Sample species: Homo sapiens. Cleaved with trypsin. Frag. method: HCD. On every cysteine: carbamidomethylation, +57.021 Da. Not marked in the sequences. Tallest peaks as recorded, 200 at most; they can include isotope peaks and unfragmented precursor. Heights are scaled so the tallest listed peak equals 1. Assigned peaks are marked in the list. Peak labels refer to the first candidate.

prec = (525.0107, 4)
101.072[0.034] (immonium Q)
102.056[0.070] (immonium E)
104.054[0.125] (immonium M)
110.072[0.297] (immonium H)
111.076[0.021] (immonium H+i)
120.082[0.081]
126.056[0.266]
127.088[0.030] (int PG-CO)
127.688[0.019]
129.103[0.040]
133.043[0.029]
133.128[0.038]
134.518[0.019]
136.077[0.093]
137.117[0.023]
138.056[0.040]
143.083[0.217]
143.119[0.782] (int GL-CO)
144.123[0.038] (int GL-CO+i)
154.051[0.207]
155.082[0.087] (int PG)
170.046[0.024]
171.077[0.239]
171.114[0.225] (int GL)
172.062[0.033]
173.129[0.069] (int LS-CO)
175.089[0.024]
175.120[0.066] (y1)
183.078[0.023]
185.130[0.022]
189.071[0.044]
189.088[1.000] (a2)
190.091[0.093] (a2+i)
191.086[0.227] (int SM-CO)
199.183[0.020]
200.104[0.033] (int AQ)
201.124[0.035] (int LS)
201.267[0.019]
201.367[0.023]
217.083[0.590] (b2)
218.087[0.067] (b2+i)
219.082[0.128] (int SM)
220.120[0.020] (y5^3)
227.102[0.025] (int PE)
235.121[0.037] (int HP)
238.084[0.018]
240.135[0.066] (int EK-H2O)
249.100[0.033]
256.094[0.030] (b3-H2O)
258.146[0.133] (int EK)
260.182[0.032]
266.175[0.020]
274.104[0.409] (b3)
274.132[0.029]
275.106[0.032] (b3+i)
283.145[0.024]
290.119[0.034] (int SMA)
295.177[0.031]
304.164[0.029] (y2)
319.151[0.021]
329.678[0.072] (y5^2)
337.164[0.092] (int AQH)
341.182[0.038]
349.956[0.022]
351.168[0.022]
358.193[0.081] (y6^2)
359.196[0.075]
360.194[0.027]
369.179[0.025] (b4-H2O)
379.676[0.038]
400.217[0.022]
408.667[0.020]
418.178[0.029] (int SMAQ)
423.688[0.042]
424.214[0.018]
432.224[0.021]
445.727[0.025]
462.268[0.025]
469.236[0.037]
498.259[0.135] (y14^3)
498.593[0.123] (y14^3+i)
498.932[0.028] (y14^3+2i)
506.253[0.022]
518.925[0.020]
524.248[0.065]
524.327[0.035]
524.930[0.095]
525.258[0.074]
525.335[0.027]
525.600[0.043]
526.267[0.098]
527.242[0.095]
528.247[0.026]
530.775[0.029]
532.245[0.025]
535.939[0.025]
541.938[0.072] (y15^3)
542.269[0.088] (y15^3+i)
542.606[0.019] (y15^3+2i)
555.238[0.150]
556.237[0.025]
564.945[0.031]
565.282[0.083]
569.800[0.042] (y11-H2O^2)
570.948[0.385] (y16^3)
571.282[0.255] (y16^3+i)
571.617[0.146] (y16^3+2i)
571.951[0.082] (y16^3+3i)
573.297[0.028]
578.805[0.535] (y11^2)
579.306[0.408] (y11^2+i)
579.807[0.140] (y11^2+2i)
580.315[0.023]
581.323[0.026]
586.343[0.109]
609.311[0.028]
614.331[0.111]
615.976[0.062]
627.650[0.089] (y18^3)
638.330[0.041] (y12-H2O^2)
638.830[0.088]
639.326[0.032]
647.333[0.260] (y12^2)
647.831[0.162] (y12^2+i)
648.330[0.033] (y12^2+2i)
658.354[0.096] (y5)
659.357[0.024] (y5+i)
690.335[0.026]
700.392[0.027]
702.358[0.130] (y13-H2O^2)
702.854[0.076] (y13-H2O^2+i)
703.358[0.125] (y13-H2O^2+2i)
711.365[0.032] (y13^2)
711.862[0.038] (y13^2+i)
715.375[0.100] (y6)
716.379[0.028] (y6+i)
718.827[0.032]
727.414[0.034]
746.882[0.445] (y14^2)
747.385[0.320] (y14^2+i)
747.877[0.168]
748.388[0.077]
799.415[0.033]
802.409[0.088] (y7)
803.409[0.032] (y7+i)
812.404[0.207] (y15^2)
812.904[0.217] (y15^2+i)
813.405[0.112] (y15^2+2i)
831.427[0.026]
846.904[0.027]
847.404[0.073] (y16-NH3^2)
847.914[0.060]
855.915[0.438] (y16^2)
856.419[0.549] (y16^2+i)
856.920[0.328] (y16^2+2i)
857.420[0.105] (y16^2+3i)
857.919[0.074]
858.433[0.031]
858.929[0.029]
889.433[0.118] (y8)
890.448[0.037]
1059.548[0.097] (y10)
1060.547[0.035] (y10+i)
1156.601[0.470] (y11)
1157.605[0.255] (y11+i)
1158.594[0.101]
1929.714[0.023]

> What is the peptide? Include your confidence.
{"SEGLSMAQHPGLSSGPEKER": "confident, 99%"}

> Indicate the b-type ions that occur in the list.
b2 and b3.

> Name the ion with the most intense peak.
The annotation at m/z 189.088 is a2, which stands for the first 2 residues (SE), charge 1+, minus CO.